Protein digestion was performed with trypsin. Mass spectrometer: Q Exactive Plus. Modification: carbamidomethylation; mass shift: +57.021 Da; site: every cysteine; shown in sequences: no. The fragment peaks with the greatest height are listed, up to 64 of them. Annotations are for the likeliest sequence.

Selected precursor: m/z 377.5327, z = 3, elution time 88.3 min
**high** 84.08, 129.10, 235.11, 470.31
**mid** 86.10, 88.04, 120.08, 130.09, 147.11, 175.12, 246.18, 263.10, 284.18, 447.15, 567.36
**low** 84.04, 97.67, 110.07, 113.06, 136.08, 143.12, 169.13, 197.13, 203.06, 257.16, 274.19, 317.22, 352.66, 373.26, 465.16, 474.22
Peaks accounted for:
- 470.31: y4
- 235.11: a2
- 567.36: y5
- 120.08: Imm-F
- 263.10: b2
- 175.12: y1
- 88.04: a1
- 284.18: y5(2+)
- 447.15: b4-H2O
- 373.26: y3
- 274.19: y2
- 203.06: int(DS)
- 465.16: b4
- 197.13: int(VP)
- 257.16: y2-NH3
- 169.13: int(VP-CO)
Interpretation: DFDSVPPVVR
Probability correct: 99%
Modified residues: none; Elemental formula: C51H79N13O16; Calculated mass: 1129.5768 Da; Bond coverage: 7 of 9; Order not fixed by the main ion series: D1-F2, D3-S4